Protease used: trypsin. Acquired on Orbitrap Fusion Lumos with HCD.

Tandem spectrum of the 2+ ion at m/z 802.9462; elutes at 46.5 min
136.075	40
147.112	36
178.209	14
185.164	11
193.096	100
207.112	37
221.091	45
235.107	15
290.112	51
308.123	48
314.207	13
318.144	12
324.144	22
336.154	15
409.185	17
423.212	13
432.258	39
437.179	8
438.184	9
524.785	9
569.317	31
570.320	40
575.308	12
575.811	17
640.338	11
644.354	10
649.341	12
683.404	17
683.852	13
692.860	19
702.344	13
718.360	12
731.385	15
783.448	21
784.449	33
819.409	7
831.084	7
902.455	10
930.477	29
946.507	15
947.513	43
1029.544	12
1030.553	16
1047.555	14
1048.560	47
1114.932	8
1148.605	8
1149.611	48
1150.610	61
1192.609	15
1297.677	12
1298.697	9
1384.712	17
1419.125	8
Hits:
1. LVTVYVQASPLVC[+57.0215]R [0.90]
Molecular formula: C72H121N19O20S | Intensity explained: 13% | Backbone bonds with an ion: 6 of 13 | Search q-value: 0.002
Fragment annotation:
- 136.075: Y immonium
- 930.477: y8
- 1030.553: y9 iso1
- 731.385: y6
- 1192.609: y10
- 314.207: b3
- 1029.544: y9
- 185.164: a2
- 644.354: y5